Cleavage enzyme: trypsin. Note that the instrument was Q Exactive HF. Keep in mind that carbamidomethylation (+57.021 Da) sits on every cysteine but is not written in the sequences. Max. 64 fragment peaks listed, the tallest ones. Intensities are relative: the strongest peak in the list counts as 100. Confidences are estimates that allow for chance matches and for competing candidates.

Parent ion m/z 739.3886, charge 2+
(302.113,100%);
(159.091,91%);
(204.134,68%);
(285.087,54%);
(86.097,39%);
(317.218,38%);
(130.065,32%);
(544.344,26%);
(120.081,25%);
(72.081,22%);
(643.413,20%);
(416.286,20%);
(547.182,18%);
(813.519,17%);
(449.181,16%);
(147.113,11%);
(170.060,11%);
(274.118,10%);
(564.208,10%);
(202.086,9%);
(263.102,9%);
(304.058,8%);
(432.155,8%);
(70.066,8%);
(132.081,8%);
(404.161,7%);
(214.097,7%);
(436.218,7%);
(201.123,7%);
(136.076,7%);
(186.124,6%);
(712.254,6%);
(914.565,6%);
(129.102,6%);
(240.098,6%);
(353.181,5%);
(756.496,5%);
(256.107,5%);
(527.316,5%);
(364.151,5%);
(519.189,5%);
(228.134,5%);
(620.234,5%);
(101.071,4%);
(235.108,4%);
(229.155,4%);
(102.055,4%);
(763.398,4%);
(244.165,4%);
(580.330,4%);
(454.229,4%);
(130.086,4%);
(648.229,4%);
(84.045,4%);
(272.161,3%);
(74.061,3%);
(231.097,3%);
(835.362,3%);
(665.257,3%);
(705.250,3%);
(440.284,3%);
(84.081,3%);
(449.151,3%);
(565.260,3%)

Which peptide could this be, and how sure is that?
#1 WDFDTGLVQVLGK (prob. 99%)

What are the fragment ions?
  72.081 Imm-V
  74.061 Imm-T
  84.045 Imm-Q-NH3
  84.081 Imm-K-NH3
  86.097 Imm-L/I
  101.071 Imm-Q
  120.081 Imm-F
  129.102 y_1-H2O
  130.086 y_1-NH3
  147.113 y_1
  159.091 Imm-W
  186.124 y_2-H2O
  204.134 y_2
  228.134 int(VQ)
  235.108 int(DF-CO)
  263.102 int(DF)
  272.161 int(TGL)
  274.118 a_2
  302.113 b_2
  317.218 y_3
  364.151 int(FDT)
  416.286 y_4
  440.284 int(LVQV)
  449.181 b_3
  527.316 y_5-NH3
  544.344 y_5
  564.208 b_4
  643.413 y_6
  665.257 b_5
  756.496 y_7
  813.519 y_8
  835.362 b_7
  914.565 y_9

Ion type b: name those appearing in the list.
b2, b3, b4, b5 and b7.

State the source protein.
Cell cycle arrest protein BUB3 (CNAG_02267, J9VSH2), residues 80 to 92.

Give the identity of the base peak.
Assignment for m/z 302.113: b_2, i.e. the first 2 residues (WD), charge 1+.

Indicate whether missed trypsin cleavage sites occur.
Missed sites: 0.